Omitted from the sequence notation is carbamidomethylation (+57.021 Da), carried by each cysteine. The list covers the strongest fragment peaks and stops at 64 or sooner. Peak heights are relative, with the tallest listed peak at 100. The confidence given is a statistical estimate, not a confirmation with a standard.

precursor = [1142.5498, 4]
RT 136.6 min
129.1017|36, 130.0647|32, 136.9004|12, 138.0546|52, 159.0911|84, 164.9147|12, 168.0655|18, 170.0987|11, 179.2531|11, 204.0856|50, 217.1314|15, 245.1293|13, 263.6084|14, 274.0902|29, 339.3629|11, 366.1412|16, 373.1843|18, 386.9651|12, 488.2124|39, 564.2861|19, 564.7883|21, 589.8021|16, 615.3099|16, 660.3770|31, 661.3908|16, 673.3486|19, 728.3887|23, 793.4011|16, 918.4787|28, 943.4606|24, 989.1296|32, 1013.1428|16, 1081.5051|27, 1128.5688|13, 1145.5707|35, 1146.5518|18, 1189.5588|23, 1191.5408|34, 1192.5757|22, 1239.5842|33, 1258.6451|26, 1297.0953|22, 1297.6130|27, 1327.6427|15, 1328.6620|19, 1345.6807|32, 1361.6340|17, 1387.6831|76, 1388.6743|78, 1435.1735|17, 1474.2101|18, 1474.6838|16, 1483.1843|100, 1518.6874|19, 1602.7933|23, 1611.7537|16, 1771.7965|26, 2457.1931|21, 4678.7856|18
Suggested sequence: KTGQEALSQTTISWAPFQDTSEYIISCHPVGTDEEPLQFR - 90%
Modified residues: only the fixed ones
Formula: C201H304N52O68S
Calculated mass: 4566.1649 Da
Precursor error: +1.1 ppm
Matched intensity: 57%
Backbone bonds with an ion: 14 of 39
Taxon: Homo sapiens
Neutral mass: 4566.170 Da
Stretches of unproven order: K1-A6, S8-T11, P16-Q18, T20-I25, S26-H28, P29-V30, G31-D33, P36-R40
Interpreted peaks:
129.1017|36 ?, 130.0647|32 ?, 136.9004|12 ?, 138.0546|52 ?, 159.0911|84 immonium W, 164.9147|12 ?, 168.0655|18 ?, 170.0987|11 ?, 179.2531|11 ?, 204.0856|50 ?, 217.1314|15 internal PF-CO, 245.1293|13 internal PF, 263.6084|14 ?, 274.0902|29 ?, 339.3629|11 ?, 366.1412|16 ?, 373.1843|18 internal PFQ, 386.9651|12 ?, 488.2124|39 internal PFQD, 564.2861|19 b(11)-H2O++, 564.7883|21 b(11)-NH3++, 589.8021|16 ?, 615.3099|16 b(6), 660.3770|31 y(5), 661.3908|16 ?, 673.3486|19 b(13)++, 728.3887|23 b(7), 793.4011|16 b(15)-NH3++, 918.4787|28 y(7), 943.4606|24 ?, 989.1296|32 y(25)+++, 1013.1428|16 ?, 1081.5051|27 ?, 1128.5688|13 b(11)-NH3, 1145.5707|35 b(11), 1146.5518|18 ?, 1189.5588|23 ?, 1191.5408|34 y(10), 1192.5757|22 ?, 1239.5842|33 y(21)++, 1258.6451|26 b(12), 1297.0953|22 y(22)++, 1297.6130|27 ?, 1327.6427|15 ?, 1328.6620|19 b(13)-NH3, 1345.6807|32 b(13), 1361.6340|17 ?, 1387.6831|76 y(12), 1388.6743|78 ?, 1435.1735|17 ?, 1474.2101|18 y(25)-H2O++, 1474.6838|16 y(25)-NH3++, 1483.1843|100 y(25)++, 1518.6874|19 y(26)++, 1602.7933|23 b(15), 1611.7537|16 y(27)++, 1771.7965|26 y(15), 2457.1931|21 ?, 4678.7856|18 ?

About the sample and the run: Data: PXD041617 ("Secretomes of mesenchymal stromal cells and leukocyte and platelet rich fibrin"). The biological source of the sample is Homo sapiens. Conditioned media (48 h supplement-free culture or L-PRF), 3 kDa ultrafiltration, BCA assay, 10 µg protein trypsin digested; 0.5 µg peptides on Ultimate 3000 nano-LC with Orbitrap Exploris 480, label-free quantitation. Recorded for this sample: material: L-PRF conditioned medium; extract: conditioned medium, 3 kDa ultrafiltration. The protease used was trypsin. Precursor fragmentation: HCD.